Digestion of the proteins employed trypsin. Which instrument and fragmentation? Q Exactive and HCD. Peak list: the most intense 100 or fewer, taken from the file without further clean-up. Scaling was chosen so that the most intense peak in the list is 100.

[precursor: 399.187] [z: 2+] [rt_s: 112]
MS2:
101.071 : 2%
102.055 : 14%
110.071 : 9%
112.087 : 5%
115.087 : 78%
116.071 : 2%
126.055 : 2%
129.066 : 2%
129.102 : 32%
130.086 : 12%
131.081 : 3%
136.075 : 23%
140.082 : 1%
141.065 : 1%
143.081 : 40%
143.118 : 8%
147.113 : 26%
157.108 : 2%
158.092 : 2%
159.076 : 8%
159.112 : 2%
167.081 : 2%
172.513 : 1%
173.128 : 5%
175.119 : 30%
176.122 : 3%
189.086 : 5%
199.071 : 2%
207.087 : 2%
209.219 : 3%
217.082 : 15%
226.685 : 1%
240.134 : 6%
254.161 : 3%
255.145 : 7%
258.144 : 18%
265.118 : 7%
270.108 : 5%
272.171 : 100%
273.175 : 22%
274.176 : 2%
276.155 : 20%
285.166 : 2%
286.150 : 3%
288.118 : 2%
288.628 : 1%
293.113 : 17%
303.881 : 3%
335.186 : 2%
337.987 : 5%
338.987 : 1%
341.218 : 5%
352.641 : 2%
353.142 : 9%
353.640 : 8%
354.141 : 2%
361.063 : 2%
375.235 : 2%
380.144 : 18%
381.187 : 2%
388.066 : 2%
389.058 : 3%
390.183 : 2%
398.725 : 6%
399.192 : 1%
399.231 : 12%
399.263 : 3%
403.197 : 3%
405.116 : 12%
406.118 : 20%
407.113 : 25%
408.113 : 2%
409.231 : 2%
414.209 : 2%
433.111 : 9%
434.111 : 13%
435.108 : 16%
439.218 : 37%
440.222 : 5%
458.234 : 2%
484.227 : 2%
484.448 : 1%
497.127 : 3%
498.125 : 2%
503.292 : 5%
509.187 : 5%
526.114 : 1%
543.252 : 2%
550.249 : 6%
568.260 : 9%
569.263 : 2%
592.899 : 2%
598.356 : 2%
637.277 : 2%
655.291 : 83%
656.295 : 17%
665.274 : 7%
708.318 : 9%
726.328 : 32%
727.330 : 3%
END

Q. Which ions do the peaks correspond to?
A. y1 +K = 147.113, y2 +E = 276.155, y3 +Y = 439.218, y4 +E = 568.260, y5 +S = 655.291, y6 +A = 726.328, b2 +AA = 143.081, y1-18 = 129.102, y1-17 = 130.086, y2-18 = 258.144, y4-18 = 550.249, y5-18 = 637.277, y6-18 = 708.318, a2 = 115.087, p-18^2 = 390.183, internal-AS-28 = 131.081, internal-AS-18 = 141.065, internal-AS = 159.076, internal-SE-28 = 189.086, internal-SE-18 = 199.071, internal-SE = 217.082, internal-EY-28 = 265.118, internal-ASE-18 = 270.108, internal-ASE = 288.118, internal-EY = 293.113, internal-SEY = 380.144, internal-SEYE = 509.187, Imm-E = 102.055, Imm-Y = 136.075, y3 13C = 440.222, y4 13C = 569.263, y5 13C = 656.295, y6 13C = 727.330

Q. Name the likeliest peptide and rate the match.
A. AASEYEK
How sure: confident, 99%
Competing matches: nothing close

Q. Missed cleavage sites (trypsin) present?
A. The peptide contains none.

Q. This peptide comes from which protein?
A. Sarcolemmal membrane-associated protein (SLMAP, Q14BN4), residues 622 to 628.

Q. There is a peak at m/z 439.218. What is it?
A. It is y3 at m/z 439.218: the last 3 residues (YEK), charge 1+.